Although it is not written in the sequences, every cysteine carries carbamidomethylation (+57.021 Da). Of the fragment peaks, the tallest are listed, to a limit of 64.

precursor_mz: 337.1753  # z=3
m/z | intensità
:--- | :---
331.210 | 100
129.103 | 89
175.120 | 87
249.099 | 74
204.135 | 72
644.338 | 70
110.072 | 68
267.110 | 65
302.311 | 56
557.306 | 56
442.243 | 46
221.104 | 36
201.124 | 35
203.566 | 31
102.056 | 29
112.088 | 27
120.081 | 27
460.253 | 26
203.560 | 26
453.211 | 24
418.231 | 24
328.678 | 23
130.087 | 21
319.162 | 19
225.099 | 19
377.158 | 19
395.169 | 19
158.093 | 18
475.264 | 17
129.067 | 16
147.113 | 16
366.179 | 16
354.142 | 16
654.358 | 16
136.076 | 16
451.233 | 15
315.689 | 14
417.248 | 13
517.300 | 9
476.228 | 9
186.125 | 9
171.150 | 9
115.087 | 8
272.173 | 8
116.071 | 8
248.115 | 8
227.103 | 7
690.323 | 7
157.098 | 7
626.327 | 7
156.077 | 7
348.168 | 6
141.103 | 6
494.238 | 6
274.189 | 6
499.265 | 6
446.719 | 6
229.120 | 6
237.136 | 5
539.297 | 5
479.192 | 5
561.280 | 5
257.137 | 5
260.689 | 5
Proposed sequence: VEHSPEGVR - 99%
PTMs: none | Molecular formula: C42H68N14O15 | Monoisotopic mass: 1008.4989 Da | Intensity explained: 43% | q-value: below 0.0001 | Taxon: Bos taurus | Neutral mass: 1008.504 Da | Order taken from the database: V1-E2
Matched peaks: y3 (331.210); y1 (175.120); y6 (644.338); imm(H) (110.072); y5 (557.306); y4-H2O (442.243); a2 (201.124); imm(E) (102.056); imm(R-NH3) (112.088); y4 (460.253); b4 (453.211); y1-NH3 (158.093); b3 (366.179); int(EHS) (354.142); y6-H2O (626.327); b3-H2O (348.168); y2 (274.189); y8-H2O++ (446.719); b2 (229.120); y5-H2O (539.297)

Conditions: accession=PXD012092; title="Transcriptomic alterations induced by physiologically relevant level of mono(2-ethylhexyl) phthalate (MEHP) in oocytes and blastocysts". organism=Bos taurus. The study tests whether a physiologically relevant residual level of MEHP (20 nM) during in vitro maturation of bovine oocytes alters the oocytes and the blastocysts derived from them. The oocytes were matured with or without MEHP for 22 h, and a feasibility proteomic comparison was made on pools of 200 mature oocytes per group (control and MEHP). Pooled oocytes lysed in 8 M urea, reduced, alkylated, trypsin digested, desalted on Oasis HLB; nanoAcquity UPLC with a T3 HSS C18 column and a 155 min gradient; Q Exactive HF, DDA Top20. The sample: material: in vitro matured oocytes (pool of 200). The proteins underwent trypsin digestion.